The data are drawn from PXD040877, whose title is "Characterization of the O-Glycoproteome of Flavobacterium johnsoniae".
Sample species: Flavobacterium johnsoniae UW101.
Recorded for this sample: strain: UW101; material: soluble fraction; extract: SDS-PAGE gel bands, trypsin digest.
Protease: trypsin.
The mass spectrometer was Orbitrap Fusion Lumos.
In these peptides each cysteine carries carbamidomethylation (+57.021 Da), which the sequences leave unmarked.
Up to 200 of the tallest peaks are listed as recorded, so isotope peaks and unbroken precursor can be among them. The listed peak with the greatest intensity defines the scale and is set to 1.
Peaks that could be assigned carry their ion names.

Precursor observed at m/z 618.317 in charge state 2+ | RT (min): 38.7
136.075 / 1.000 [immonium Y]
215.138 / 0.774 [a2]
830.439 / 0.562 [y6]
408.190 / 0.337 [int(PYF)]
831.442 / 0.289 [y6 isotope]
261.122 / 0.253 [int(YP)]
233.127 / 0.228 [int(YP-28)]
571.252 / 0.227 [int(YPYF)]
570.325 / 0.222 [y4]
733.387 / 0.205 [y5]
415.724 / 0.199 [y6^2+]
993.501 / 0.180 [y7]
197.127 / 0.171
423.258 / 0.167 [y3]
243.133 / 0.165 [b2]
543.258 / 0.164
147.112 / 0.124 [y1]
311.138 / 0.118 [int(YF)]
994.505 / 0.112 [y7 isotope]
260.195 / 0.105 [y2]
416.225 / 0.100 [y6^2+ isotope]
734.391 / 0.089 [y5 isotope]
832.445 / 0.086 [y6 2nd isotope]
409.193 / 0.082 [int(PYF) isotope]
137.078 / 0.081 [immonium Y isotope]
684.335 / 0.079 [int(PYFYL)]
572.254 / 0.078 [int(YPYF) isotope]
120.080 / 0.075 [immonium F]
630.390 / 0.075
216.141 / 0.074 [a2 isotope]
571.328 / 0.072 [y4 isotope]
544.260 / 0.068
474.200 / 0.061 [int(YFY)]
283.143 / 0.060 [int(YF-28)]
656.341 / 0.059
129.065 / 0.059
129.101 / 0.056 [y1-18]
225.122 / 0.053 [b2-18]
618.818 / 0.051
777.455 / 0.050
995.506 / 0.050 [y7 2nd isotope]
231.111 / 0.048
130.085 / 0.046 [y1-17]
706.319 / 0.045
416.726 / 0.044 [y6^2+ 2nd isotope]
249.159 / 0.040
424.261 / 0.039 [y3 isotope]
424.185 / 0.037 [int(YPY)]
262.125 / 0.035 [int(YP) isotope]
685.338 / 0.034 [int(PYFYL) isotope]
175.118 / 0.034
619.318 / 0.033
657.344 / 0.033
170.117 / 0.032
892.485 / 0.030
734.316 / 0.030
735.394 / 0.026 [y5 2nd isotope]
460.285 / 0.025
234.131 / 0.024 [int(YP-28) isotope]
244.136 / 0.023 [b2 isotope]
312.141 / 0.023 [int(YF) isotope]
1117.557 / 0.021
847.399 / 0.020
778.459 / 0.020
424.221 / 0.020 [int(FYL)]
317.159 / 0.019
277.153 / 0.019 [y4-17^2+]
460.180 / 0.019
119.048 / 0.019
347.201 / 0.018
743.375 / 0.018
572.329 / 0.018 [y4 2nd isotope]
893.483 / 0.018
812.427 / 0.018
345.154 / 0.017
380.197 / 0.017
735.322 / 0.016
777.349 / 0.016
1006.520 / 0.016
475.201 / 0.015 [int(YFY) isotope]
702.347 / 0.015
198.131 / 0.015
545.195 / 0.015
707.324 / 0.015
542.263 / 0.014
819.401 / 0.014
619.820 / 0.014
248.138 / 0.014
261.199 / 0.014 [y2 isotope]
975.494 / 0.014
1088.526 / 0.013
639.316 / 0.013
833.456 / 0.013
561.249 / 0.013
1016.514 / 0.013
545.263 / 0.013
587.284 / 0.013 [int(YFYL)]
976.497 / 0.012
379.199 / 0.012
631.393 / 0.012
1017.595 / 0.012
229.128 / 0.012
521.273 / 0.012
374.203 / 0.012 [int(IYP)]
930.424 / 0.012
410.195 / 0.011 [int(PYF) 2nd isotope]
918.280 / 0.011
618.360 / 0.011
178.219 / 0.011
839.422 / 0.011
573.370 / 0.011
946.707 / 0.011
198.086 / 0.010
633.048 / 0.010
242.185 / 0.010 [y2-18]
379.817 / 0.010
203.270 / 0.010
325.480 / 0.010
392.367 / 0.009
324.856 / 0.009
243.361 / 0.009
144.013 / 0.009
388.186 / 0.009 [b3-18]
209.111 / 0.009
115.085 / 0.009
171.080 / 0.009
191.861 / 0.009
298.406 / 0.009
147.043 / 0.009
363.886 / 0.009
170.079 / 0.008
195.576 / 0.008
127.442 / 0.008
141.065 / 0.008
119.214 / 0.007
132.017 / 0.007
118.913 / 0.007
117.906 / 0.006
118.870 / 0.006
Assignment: EIYPYFYLK
Probability correct: 0.99
Not ruled out: nothing close
Chemical formula: C64H86N10O15
Monoisotopic mass: 1234.6274 Da
Explained intensity: 78%
Backbone bonds with an ion: 7 of 8
Organism: Flavobacterium johnsoniae
Observed mass: 1234.619 Da